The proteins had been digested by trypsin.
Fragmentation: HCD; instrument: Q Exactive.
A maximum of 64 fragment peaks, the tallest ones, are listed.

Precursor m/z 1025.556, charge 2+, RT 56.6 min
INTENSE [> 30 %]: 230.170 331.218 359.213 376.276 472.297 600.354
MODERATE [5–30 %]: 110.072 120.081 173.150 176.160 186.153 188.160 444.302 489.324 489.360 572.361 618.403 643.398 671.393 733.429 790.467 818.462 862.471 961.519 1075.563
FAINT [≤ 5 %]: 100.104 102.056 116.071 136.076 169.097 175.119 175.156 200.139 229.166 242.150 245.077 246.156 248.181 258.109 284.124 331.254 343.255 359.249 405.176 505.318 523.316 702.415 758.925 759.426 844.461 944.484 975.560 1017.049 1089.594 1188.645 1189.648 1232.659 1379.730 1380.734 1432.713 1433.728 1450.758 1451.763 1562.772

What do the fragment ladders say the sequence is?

Precursor m/z 1025.556, charge 2+, neutral mass 2049.097 Da.

y series, C-terminal end first, starting from the mass of water plus a proton (19.018):
y1 376.276: +357.258 = K(+229.16)
y2 489.360: +113.084 = L/I
y3 618.403: +129.043 = E
y4 733.429: +115.026 = D
y5 862.471: +129.042 = E
y6 975.560: +113.089 = L/I
y7 1089.594: +114.034 = N
y8 1232.659: +143.065 = E(+14.02)
y9 1379.730: +147.071 = F
y10 1450.758: +71.028 = A
MH+ - last y ion: 599.35 = an open gap

Here is the b series, read from the N-terminus and starting from a proton (1.007):
b1 359.213: +358.206 = E with the terminal +229.16
b2 472.297: +113.084 = L/I
b3 600.354: +128.057 = Q
b4 671.393: +71.039 = A
b5 818.462: +147.069 = F
b6 961.519: +143.057 = E(+14.02)
b7 1075.563: +114.044 = N
b8 1188.645: +113.082 = L/I
b10 1432.713: +244.068 = maybe D + E; order not shown
End of the b ladder to MH+ - H2O: 599.38 = an open gap

The peptide assignment is [TMT6plex]-ELQAFE[Methyl]NIEDEIK[TMT6plex], for which the calculated mass is 2049.104 Da. The mass differences alone cannot distinguish L from I.

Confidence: good
Fragment matches: {"cleaved tag": 230.170, "b1": 359.213, "y1": 376.276, "b3": 600.354, "b2": 472.297, "a1": 331.218, "y3": 618.403, "b4": 671.393, "y2": 489.360, "b5": 818.462, "a2": 444.302, "a3": 572.361, "immonium F": 120.081, "b7": 1075.563, "y4": 733.429, "b6": 961.519, "y5": 862.471, "a5": 790.467, "a4": 643.398, "y9 M+1": 1380.734, "y10-17": 1433.728, "y6": 975.560, "y7": 1089.594, "y10 M+1": 1451.763, "precursor-17^2": 1017.049, "b10": 1432.713, "y9": 1379.730, "y5-18": 844.461, "internal LQ": 242.150, "internal E[Methyl]N": 258.109, "y1-17": 359.249, "b8 M+1": 1189.648, "y10": 1450.758, "y8": 1232.659, "b8": 1188.645, "b6-17": 944.484, "internal ED": 245.077, "internal FE[Methyl]N": 405.176, "immonium E": 102.056}